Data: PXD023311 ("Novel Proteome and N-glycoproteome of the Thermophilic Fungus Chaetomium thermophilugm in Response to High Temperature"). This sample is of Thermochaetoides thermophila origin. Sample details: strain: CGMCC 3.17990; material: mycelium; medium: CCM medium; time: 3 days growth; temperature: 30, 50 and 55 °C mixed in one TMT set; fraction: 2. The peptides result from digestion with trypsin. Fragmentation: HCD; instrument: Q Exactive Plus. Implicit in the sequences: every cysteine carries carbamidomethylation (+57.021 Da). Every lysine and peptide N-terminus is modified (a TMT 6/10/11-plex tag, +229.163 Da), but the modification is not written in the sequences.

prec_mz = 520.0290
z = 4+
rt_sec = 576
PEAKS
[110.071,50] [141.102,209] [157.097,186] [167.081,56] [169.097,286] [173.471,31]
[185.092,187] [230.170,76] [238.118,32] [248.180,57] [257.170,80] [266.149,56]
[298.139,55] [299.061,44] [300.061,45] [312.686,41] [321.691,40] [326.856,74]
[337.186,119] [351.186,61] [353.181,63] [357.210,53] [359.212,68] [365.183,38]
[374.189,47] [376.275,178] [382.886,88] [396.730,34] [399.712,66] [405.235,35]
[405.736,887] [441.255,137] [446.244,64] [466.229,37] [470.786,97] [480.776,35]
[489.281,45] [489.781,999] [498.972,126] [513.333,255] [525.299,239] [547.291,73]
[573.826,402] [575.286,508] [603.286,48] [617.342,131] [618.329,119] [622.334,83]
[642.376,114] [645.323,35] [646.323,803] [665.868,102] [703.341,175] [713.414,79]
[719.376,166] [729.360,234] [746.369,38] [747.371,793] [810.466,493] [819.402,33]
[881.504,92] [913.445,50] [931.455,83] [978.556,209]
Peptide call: ESEATPSPAPAPAEHK
Estimated confidence: 99%
Matched intensity: 89%
Backbone bonds with an ion: 15 of 15
From protein: Translation initiation factor 4B-like protein (CTHT_0026950, G0S6U9)
Location: 410-425
Organism: Chaetomium thermophilum
Peak labels: 376.275 (y1), 513.333 (y2), 257.170 (y2²⁺), 642.376 (y3), 321.691 (y3²⁺), 713.414 (y4), 357.210 (y4²⁺), 810.466 (y5), 405.736 (y5²⁺), 881.504 (y6), 441.255 (y6²⁺), 978.556 (y7), 489.781 (y7²⁺), 326.856 (y7³⁺), 525.299 (y8²⁺), 573.826 (y9²⁺), 382.886 (y9³⁺), 617.342 (y10²⁺), 665.868 (y11²⁺), 359.212 (b1), 446.244 (b2), 575.286 (b3), 646.323 (b4), 747.371 (b5), 931.455 (b7), 312.686 (y3-H2O²⁺), 396.730 (y5-H2O²⁺), 480.776 (y7-H2O²⁺), 729.360 (b5-H2O), 913.445 (b7-H2O), 547.291 (a3), 618.329 (a4), 719.376 (a5), 141.102 (int(PA-CO)), 157.097 (int(PS-CO)), 167.081 (int(PS-H2O)), 169.097 (int(PA)), 185.092 (int(PS)), 266.149 (int(PAP)), 298.139 (int(PAE)), 337.186 (int(PAPA)), 353.181 (int(PSPA)), 466.229 (int(PAPAE)), 603.286 (int(PAPAEH)), 110.071 (imm. H), 230.170 (intact tag)